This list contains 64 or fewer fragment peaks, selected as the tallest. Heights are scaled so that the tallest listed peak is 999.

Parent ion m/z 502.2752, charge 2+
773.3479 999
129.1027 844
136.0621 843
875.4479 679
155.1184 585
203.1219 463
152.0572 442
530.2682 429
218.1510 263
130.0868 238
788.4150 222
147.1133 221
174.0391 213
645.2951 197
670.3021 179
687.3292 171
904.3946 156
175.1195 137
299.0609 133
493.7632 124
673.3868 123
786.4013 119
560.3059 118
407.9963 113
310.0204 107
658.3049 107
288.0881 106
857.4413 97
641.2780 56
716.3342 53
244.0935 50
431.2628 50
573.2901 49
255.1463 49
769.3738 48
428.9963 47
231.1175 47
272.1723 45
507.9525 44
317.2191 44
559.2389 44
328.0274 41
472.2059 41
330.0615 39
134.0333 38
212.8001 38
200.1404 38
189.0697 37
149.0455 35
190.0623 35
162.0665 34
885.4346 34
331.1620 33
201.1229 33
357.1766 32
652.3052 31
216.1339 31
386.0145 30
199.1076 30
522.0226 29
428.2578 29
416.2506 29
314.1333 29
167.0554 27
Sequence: KSDIENVAK - almost certain
Modifications: none | Formula: C42H74N12O16 | Calculated mass: 1002.5346 Da | Backbone bonds with an ion: 8 of 8 | Source protein: Aconitate hydratase (acnA, Q57FS8) | Residues: 61-69 | Organism: Brucella abortus | Observed mass: 1002.536 Da
Interpreted peaks: 129.1027 y1-H2O+; 130.0868 y1-NH3+; 147.1133 y1+; 199.1076 b2-NH3+; 200.1404 y2-H2O+; 201.1229 y2-NH3+; 216.1339 b2+; 218.1510 y2+; 314.1333 b3-NH3+; 317.2191 y3+; 331.1620 b3+; 357.1766 int. IEN; 431.2628 y4+; 472.2059 int. DIEN; 493.7632 p-NH3++; 560.3059 y5+; 573.2901 b5+; 670.3021 b6-NH3+; 673.3868 y6+; 687.3292 b6+; 769.3738 b7-NH3+; 786.4013 b7+; 788.4150 y7+; 857.4413 b8+; 875.4479 y8+

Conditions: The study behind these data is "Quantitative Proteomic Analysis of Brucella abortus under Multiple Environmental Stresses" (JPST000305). The sample was prepared from Brucella abortus. Sample conditions: strain: 104-M; material: cells. Enzyme used for proteolysis: trypsin. Analysis was carried out on Q Exactive.